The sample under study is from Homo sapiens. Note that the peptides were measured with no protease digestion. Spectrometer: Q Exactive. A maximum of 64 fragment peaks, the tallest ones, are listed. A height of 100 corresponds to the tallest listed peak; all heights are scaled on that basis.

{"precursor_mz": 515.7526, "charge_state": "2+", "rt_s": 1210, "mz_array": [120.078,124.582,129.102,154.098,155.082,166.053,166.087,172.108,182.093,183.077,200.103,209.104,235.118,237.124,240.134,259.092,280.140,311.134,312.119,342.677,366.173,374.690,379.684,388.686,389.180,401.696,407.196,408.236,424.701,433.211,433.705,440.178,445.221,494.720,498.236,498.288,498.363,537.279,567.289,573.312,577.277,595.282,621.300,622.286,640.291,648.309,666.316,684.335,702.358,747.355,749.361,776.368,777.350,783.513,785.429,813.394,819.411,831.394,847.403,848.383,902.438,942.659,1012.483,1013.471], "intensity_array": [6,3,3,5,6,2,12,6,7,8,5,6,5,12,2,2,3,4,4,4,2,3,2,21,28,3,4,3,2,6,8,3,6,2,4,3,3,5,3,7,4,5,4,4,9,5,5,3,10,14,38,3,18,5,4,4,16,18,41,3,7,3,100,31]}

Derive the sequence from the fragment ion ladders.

The precursor at m/z 515.7526, charge 2+, has a neutral mass of 1029.491 Da.

Reading the y ions from the C-terminus, with water plus a proton (19.018) as the start:
y1 166.087: +147.069 = F
y2 237.124: +71.037 = A
y4 445.221: +208.097 = possibly A + H (order not shown)
y5 573.312: +128.091 = K
y6 702.358: +129.046 = E
y7 831.394: +129.036 = E
y8 902.438: +71.044 = A
What remains between the final y ion and the whole peptide (MH+)? 128.06 = Q

Result: QAEEK[208.097]AF, incomplete where a mass is shown.

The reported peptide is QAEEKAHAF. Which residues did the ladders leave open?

AH accounts for the 208.097 gap (calc. 208.096).
Peptide mass: 1029.488 Da (calculated).

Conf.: secure
Fragment ions:
166.087 y1
237.124 y2
445.221 y4
573.312 y5
702.358 y6
831.394 y7
902.438 y8
200.103 b2
433.211 b8^2
342.677 y6-H2O^2
813.394 y7-H2O
407.196 y7-H2O^2
182.093 b2-H2O
183.077 b2-NH3
311.134 b3-H2O
312.119 b3-NH3
440.178 b4-H2O
640.291 b6-NH3
776.368 b7-H2O
777.350 b7-NH3
388.686 b7-H2O^2
389.180 b7-NH3^2
847.403 b8-H2O
848.383 b8-NH3
424.701 b8-NH3^2
172.108 a2
209.104 internal AH
259.092 internal EE
280.140 internal AHA
408.236 internal KAHA